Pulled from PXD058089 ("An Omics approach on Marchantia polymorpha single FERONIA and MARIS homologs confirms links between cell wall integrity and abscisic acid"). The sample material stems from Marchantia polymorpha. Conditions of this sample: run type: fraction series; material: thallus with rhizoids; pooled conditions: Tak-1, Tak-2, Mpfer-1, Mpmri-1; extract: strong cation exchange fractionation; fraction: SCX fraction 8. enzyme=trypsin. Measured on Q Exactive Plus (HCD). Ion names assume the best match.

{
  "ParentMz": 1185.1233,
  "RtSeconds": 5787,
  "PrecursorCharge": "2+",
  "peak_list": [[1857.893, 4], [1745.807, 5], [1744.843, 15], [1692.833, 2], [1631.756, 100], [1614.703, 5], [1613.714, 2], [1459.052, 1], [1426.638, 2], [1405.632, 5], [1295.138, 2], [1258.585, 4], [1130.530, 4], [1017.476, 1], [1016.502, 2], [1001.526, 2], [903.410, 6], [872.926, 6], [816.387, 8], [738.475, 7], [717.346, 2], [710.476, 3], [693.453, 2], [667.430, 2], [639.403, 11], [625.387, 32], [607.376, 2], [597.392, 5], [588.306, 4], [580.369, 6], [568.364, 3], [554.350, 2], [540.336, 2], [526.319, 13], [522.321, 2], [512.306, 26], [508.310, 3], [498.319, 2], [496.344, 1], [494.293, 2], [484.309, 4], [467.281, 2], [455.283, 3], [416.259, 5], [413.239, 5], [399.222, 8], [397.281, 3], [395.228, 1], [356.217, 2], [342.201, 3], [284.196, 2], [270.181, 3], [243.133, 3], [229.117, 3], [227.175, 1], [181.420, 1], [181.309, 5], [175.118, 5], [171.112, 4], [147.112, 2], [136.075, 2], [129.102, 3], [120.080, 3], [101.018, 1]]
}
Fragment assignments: 1631.756 = y14, 625.387 = b6, 512.306 = b5, 1744.843 = y15, 399.222 = b4, 816.387 = y14++, 738.475 = b7, 872.926 = y15++, 903.410 = y8, 175.118 = y1, 416.259 = y3, 597.392 = a6, 484.309 = a5, 171.112 = b2, 1258.585 = y11, 1130.530 = y10, 588.306 = y5, 120.080 = immonium F, 455.283 = int VELL, 342.201 = int VEL, 229.117 = int VE, 270.181 = b3, 243.133 = int EL, 710.476 = a7, 1016.502 = y9, 494.293 = b5-H2O, 717.346 = y6, 356.217 = int ELL, 607.376 = b6-H2O, 227.175 = int LL
Proposed sequence: AVVELLLPEFQNLGEEGDQIR (prob. 0.99)
Chemical formula: C105H169N27O35
Calculated mass: 2368.2274 Da
Precursor mass error: +1.9 ppm
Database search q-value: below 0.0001
Species: Marchantia polymorpha
Measured neutral mass: 2368.232 Da
Order taken from the database: A1-V2, P8-F10, G14-E15, G17-D18, Q19-I20